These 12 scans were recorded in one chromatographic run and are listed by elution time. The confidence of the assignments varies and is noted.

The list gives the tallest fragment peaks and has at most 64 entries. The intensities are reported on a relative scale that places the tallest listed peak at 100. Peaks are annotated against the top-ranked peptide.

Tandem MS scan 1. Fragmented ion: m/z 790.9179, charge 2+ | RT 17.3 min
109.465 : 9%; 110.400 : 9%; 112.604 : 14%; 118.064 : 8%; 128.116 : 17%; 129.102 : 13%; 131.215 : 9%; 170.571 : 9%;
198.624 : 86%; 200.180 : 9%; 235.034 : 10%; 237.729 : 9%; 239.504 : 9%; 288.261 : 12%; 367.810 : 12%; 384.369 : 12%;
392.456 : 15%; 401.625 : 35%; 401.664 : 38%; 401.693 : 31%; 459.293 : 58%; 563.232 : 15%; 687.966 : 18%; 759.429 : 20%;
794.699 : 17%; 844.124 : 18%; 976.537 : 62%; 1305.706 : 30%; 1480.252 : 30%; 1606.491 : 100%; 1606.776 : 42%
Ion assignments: y4 459.293, y10 976.537, y13 +ESL 1305.706, y1-H2O 129.102
Rank 1: KM[Oxidation]ESLGSTSGKPSKK
Confidence in the match: uncertain, 60%
Runners-up: none of these - uncertain, 40%

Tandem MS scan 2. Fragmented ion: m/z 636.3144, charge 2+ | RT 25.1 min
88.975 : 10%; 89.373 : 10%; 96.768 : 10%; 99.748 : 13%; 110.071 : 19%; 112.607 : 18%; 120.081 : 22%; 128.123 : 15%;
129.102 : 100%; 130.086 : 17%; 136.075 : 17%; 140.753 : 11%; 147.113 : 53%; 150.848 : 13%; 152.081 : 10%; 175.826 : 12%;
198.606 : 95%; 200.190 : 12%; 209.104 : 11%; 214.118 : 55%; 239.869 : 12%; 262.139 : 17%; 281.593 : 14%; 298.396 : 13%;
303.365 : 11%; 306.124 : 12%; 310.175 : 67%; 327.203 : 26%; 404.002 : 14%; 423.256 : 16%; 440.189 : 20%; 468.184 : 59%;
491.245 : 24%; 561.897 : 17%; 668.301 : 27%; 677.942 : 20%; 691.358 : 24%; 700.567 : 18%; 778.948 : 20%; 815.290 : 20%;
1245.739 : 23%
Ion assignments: y1 +K 147.113, y2 +D 262.139, y4 +TQ 491.245, y6 +SI 691.358, b5 468.184, b7 +IS 668.301, y1-H2O 129.102, y1-NH3 130.086, a5 440.189, immonium H 110.071
Rank 1: SGDAHISITQDK
Confidence in the match: secure, 99%

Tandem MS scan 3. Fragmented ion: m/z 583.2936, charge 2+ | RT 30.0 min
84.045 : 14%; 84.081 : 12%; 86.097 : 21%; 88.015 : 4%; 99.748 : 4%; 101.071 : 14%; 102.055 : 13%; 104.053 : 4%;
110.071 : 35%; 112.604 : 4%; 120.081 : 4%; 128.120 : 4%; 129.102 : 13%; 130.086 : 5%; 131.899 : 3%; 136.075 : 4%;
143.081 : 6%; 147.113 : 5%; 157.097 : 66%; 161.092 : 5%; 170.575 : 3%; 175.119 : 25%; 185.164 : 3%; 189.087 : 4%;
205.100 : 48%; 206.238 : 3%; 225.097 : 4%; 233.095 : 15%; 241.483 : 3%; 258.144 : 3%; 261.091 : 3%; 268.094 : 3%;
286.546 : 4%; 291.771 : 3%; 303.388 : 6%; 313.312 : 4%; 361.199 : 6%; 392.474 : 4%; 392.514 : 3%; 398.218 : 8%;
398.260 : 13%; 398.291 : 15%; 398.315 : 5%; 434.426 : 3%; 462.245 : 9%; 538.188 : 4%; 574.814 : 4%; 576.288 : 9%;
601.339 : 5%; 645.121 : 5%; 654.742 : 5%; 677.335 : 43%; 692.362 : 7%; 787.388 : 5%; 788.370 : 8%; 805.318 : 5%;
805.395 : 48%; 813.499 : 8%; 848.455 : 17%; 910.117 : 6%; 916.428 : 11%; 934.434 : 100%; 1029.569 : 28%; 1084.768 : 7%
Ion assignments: y1 +K 147.113, y6 692.362, y8 +GV 848.455, b2 +TS 189.087, y1-H2O 129.102, y1-NH3 130.086, y2-H2O 258.144, a2 161.092, immonium E-H2O 84.045, immonium K-NH3 84.081, immonium E 102.055, immonium M 104.053
Rank 1: TSEGVVM[Oxidation]AVEK
Confidence in the match: probable, 90%
Likely co-fragmented peptide: TMEQTNTWR (2+), giving y1 175.119, b2 233.095, y2 361.199, y3 462.245, y4 576.288, y5 677.335, y6 805.395, y7 934.434

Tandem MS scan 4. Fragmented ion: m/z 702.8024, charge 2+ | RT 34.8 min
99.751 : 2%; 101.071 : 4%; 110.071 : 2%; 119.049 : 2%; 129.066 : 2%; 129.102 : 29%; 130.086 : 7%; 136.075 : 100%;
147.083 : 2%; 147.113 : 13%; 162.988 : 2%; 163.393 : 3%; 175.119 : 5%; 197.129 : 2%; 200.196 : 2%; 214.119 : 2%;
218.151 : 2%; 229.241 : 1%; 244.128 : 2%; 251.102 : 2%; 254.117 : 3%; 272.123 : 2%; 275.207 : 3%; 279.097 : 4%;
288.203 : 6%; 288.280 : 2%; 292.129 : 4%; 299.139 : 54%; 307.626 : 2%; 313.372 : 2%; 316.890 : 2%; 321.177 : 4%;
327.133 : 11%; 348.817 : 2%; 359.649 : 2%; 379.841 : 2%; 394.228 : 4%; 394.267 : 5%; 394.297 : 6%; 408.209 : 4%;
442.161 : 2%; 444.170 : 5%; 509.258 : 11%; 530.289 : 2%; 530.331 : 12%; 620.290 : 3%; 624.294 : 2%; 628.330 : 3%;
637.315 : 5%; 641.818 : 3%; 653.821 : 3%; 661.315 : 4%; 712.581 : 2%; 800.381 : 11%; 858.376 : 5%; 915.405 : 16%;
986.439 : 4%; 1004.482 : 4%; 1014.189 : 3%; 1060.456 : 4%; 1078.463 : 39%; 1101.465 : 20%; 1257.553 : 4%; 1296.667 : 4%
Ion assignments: y1 +K 147.113, y3 +SS 321.177, y4 +S 408.209, y5 +T 509.258, y6 +Q 637.315, y7 +Y 800.381, y8 +D 915.405, y9 +Y 1078.463, b2 +YY 327.133, y1-H2O 129.102, y1-NH3 130.086, y6-NH3 620.290, y9-H2O 1060.456, a2 299.139, int YD-CO 251.102, int YD 279.097, int YQ 292.129, int YYD 442.161, immonium Q 101.071, immonium Y 136.075
Rank 1: YYYDYQTSSSK
Confidence in the match: secure, 99%

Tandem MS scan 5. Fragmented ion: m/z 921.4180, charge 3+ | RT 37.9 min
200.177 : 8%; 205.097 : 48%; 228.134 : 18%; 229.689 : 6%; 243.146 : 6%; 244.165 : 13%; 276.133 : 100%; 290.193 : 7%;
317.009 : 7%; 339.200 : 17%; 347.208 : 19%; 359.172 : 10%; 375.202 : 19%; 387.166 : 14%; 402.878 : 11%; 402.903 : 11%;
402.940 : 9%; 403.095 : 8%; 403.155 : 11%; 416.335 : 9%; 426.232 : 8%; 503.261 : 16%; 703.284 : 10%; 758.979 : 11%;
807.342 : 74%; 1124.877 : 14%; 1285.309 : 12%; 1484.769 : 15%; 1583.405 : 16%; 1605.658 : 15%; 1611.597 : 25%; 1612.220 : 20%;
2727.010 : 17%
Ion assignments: y8 807.342, b2 +FG 205.097, b3 +A 276.133, b4 +V 375.202, b5 +Q 503.261, y2-H2O 243.146, a4 347.208, int VQ 228.134, int QPI 339.200, int PIQS 426.232
Rank 1: FGAVQPIQSTEDGNSSSHLGC[Carbamidomethyl]SGGQNK
Confidence in the match: uncertain, 60%
Runners-up: none of these - uncertain, 40%

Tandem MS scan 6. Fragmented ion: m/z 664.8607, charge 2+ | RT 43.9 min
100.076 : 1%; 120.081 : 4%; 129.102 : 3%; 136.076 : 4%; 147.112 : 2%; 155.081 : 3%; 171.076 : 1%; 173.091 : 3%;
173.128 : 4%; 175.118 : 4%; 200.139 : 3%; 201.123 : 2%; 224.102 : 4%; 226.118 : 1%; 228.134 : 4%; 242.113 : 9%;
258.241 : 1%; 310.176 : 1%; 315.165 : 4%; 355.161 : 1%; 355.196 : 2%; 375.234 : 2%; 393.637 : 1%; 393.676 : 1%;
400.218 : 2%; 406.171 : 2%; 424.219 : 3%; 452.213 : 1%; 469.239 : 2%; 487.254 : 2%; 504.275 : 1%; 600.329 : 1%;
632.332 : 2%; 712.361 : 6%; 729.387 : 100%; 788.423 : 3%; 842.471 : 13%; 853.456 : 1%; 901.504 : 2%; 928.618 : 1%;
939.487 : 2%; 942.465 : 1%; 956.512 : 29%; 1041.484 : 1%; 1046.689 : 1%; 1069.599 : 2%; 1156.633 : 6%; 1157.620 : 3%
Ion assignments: y1 +R 175.118, y3 +SI 375.234, y4 +E 504.275, y5 +Q 632.332, y6 +P 729.387, y7 +I 842.471, y8 +N 956.512, y9 +L 1069.599, y10 +S 1156.633, b2 +AT 173.091, b5 +SLN 487.254, b6 +I 600.329, y6-NH3 712.361, y8-NH3 939.487, b2-H2O 155.081, b3-H2O 242.113, b4-H2O 355.196, b5-H2O 469.239, int SL-CO 173.128, int LN-CO 200.139, int SL 201.123, int PQ 226.118, int LN 228.134, int SLN 315.165, int PQE 355.161
Rank 1: ATSLNIPQESIR
Confidence in the match: secure, 99%

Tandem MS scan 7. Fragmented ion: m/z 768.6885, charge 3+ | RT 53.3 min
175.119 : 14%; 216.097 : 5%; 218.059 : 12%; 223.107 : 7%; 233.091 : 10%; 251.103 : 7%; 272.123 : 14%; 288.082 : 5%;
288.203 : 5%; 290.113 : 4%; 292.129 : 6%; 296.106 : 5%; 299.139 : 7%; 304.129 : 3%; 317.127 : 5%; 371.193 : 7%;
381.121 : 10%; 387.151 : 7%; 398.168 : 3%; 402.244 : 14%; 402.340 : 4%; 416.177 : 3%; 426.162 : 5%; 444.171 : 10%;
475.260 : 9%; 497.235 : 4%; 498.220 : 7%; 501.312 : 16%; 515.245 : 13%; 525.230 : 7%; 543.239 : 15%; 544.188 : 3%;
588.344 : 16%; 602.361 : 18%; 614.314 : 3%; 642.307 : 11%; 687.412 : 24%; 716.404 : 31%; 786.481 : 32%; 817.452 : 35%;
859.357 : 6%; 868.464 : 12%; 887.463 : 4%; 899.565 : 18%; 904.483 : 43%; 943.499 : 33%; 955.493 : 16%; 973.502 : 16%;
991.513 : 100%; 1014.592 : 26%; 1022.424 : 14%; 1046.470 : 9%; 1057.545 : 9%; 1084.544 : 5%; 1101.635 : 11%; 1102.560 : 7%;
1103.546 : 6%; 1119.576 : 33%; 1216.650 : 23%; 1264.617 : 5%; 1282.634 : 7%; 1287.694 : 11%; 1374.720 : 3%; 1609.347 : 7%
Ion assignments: y1 +R 175.119, y2 +I 288.203, y3 +N 402.244, y4 +V 501.312, y5 +T 602.361, y6 +N 716.404, y7 +T 817.452, y8 +S 904.483, y9 +S 991.513, y10 +Q 1119.576, y11 +Y 1282.634, b3 +VGD 272.123, b4 +D 387.151, b5 +G 444.171, b6 +V 543.239, b7 +V 642.307, b9 +GC[Carbamidomethyl] 859.357, b10 +Y 1022.424, y8-NH3 887.463, y9-H2O 973.502, y11-H2O 1264.617, b5-H2O 426.162, b6-H2O 525.230, a5 416.177, a6 515.245, a7 614.314, int QS 216.097, int GC[Carbamidomethyl] 218.059, int GDD 288.082, int YQ 292.129, int VGC[Carbamidomethyl] 317.127, int DGVV 371.193, int GC[Carbamidomethyl]Y 381.121, int GC[Carbamidomethyl]YY 544.188
Rank 1: VGDDGVVGC[Carbamidomethyl]YYQSSTNTVNIR
Confidence in the match: secure, 99%

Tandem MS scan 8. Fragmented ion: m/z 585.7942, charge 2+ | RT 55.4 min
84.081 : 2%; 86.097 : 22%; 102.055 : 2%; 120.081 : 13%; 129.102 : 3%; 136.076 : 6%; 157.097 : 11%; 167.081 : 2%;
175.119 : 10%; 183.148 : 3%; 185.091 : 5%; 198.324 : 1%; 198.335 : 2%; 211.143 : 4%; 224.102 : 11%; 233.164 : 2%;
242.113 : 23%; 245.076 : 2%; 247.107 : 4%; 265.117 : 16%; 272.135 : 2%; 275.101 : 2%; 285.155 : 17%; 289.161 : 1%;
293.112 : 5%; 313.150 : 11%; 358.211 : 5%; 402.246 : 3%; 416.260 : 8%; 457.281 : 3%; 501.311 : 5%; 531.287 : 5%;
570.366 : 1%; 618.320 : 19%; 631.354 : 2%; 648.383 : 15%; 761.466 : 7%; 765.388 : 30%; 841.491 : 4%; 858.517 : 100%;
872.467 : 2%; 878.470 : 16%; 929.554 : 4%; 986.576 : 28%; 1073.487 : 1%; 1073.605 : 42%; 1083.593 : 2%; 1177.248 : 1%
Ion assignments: y1 +R 175.119, y3 +LQ 416.260, y4 +D 531.287, y5 +S 618.320, y6 +F 765.388, y7 +L 878.470, b2 +EY 293.112, b2-H2O 275.101, a1 102.055, a2 265.117, immonium L/I 86.097, immonium F 120.081, immonium Y 136.076
Rank 1: EYLFSDLQR
Confidence in the match: secure, 99%
Likely co-fragmented peptide: PSGAPLFVLNR (2+), giving b2 185.091, b3 242.113, y2 289.161, b4 313.150, y3 402.246, y4 501.311, y5 648.383, y6 761.466, y7 858.517, y8 929.554, y9 986.576, y10 1073.605

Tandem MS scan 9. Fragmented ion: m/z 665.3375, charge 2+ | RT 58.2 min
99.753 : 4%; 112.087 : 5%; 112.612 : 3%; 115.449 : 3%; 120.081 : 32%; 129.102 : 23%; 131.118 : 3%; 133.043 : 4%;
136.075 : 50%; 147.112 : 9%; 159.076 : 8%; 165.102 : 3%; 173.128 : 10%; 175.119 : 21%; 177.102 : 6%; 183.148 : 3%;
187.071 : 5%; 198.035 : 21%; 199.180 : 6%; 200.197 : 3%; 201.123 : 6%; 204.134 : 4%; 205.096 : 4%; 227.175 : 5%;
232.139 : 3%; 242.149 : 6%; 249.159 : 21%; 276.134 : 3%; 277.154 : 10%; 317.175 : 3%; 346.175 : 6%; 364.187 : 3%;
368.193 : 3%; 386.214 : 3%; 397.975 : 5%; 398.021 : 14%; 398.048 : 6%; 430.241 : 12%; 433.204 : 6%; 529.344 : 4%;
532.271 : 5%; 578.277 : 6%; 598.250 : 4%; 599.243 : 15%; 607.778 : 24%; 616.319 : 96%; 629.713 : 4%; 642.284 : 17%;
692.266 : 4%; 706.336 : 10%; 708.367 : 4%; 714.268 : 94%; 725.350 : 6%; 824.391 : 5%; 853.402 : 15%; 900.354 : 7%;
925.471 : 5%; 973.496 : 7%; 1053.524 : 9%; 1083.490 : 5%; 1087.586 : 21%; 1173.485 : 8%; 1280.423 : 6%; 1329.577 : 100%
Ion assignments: y1 +K 147.112, y2 +G 204.134, y4 +ND 433.204, y5 +V 532.271, y7 +SS 706.336, y8 +F 853.402, y10 +SI 1053.524, b2 +YL 277.154, b3 +S 364.187, y1-H2O 129.102, b3-H2O 346.175, a2 249.159, immonium F 120.081, immonium Y 136.075
Rank 1: YLSIFSSVNDGK
Confidence in the match: secure, 99%

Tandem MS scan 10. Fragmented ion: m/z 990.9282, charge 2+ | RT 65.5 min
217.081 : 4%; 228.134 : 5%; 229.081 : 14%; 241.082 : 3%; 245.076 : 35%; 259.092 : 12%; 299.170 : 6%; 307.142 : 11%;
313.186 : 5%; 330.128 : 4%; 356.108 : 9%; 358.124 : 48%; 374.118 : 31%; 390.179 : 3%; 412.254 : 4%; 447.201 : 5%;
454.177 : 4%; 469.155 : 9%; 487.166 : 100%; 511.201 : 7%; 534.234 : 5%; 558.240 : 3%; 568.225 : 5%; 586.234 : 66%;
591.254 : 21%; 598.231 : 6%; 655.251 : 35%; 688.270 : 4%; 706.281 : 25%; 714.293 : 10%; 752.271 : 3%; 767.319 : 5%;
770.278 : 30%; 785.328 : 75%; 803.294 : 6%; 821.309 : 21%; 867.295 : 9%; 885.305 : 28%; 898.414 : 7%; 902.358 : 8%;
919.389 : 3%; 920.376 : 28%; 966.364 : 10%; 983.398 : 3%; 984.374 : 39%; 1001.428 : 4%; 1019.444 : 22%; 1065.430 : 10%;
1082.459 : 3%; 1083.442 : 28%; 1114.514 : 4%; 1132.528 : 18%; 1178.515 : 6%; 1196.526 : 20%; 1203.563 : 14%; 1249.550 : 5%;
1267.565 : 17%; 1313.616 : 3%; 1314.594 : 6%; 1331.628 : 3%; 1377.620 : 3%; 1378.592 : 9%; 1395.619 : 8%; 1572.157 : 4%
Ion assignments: y3 +C[Carbamidomethyl]M[Oxidation]K 454.177, y4 +N 568.225, y3-CH4SO 390.179, b11-NH3 1249.550, b12-H2O 1395.619
Rank 1: YNLTC[Carbamidomethyl]ILGSDEFNC[Carbamidomethyl]M[Oxidation]K
Confidence in the match: uncertain, 60%
Runners-up: none of these - uncertain, 40%

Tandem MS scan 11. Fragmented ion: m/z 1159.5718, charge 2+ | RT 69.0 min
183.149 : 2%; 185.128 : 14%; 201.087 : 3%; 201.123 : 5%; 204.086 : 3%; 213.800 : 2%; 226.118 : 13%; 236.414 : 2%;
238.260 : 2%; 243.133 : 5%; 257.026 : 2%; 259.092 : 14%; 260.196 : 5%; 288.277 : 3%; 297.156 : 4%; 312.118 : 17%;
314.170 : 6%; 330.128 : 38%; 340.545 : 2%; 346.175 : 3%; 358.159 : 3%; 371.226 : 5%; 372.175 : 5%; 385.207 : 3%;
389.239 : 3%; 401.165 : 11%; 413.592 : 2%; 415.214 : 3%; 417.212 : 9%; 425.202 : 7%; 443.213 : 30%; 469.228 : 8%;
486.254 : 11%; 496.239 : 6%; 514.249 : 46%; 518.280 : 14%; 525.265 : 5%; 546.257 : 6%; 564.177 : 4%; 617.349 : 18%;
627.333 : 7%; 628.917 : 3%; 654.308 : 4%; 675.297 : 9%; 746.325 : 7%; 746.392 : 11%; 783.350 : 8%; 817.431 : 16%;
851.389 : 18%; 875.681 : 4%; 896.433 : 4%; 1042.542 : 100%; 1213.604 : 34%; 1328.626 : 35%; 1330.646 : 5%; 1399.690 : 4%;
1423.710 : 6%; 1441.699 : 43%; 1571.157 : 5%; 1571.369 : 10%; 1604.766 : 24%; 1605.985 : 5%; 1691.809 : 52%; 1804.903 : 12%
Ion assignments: y2 +LK 260.196, y3 +E 389.239, y4 +E 518.280, y5 +V 617.349, y6 +E 746.392, y7 +A 817.431, y9 +PQ 1042.542, y11 +GN 1213.604, y12 +D 1328.626, y14 +YL 1604.766, y15 +S 1691.809, y16 +I 1804.903, b2 +AI 185.128, b3 +E 314.170, b4 +E 443.213, b5 +A 514.249, b6 +I 627.333, y3-H2O 371.226, y13-H2O 1423.710, b4-H2O 425.202, b5-H2O 496.239, a5 486.254, int EA 201.087, int IS 201.123, int PQ 226.118, int IE 243.133, int EE 259.092, int PQA 297.156, int EEA-H2O 312.118, int EEA 330.128, int EVE 358.159, int IEE 372.175, int PQAEV 525.265, int PQAEVE 654.308
Rank 1: AIEEAISYLDGNPQAEVEELK
Confidence in the match: secure, 99%

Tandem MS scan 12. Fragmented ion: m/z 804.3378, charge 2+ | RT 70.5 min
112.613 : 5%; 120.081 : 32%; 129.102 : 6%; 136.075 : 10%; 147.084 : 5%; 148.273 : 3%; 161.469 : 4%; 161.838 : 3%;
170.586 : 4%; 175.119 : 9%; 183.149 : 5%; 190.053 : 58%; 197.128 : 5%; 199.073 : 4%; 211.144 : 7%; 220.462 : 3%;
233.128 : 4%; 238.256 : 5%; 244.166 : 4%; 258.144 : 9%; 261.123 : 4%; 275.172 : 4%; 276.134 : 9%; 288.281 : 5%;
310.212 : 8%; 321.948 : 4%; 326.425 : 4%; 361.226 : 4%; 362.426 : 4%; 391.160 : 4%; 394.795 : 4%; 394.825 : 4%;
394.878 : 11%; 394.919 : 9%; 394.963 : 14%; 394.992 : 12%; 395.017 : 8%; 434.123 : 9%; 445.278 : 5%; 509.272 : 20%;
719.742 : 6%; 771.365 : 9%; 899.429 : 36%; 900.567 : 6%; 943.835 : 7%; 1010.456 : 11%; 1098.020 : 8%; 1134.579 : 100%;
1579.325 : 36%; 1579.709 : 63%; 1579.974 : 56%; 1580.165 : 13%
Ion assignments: y2 +QK 275.172, y4 +SF 509.272, y6 +FD 771.365, y8 +GA 899.429, b1 +[Acetyl]-M[Oxidation] 190.053, b3 +ED 434.123, y1-H2O 129.102, y2-NH3 258.144, y9-NH3 1010.456, int GAF 276.134, int DFQ 391.160, immonium F 120.081
Rank 1: [Acetyl]-M[Oxidation]EDFQGAFDSFQK
Confidence in the match: secure, 99%

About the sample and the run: Taxon: Schistosoma mansoni. Digestion protease: trypsin. The mass spectrometer was Q Exactive HF.